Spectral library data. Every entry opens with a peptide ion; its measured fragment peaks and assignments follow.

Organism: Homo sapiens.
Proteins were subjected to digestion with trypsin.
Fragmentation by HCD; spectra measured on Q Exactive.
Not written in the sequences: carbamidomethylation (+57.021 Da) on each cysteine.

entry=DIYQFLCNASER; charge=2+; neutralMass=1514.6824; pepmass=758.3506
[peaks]
110.072 15
120.081 36 imm. F
129.066 6
129.102 51
130.065 3
130.086 5
133.043 6 imm. C(cam)
136.076 100 imm. Y
141.102 5
143.118 5
147.113 12
155.082 4
157.097 8
158.092 4 y(1)-NH3
159.092 10
169.133 5
171.113 6
173.128 8
175.119 36 y(1)
181.097 16
183.113 7
183.150 10
185.129 6
185.165 5
187.144 9
197.128 11
198.087 4
199.072 3 internal SE-H2O
200.139 4
201.123 47 a(2)
207.113 5
211.145 8
212.102 5
215.139 11
216.098 7
217.082 6 internal SE
225.123 4
228.134 6
229.118 22 b(2)
233.165 5 internal FL-CO
235.107 3
241.081 5
243.134 6
244.093 6
261.159 5 internal FL
265.119 6
285.155 6
287.138 5 y(2)-NH3
292.129 20 internal YQ
297.155 5
391.193 5 y(3)
392.184 5 b(3)
576.272 6 y(5)
628.336 5
699.406 6
736.301 19 y(6)
791.401 4
846.425 6
849.387 19 y(7)
996.454 24 y(8)
1002.486 4
1107.484 5 b(9)-H2O
1124.508 9 y(9)
1288.573 5
Probability correct: 0.99

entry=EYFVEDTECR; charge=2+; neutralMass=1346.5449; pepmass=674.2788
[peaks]
101.071 8
102.055 16 a(1)
110.072 24
116.071 6
120.081 100 imm. F
129.102 40
130.086 9
133.043 11 imm. C(cam)
136.076 33 imm. Y
143.081 6
147.113 20
157.097 6
158.092 7 y(1)-NH3
166.061 8
171.076 12
171.149 8
173.092 7
175.119 36 y(1)
183.113 7
185.165 8
187.071 10
189.087 6 internal DT-CO
201.087 10
201.124 8 internal VE-CO
213.160 7
215.139 8
217.082 6 internal DT
219.114 8
219.149 21
228.134 11
229.117 6 internal VE
237.135 15
242.113 10
243.133 19
244.165 20
246.181 26
247.107 20
265.118 61 a(2)
275.103 7 b(2)-H2O
293.113 30 b(2)
300.155 17
314.173 6
318.124 9 y(2)-NH3
332.196 13
335.149 19 y(2)
357.213 7
422.168 7 b(3)-H2O
429.198 18
488.308 8
565.238 25 y(4)
572.281 10
636.385 7
647.326 6
680.266 23 y(5)
718.363 6
791.294 10 y(6)-H2O
809.307 49 y(6)
847.401 7
848.462 8
887.388 10
908.376 27 y(7)
958.421 7
960.480 6
1055.445 22 y(8)
Probability correct: 0.99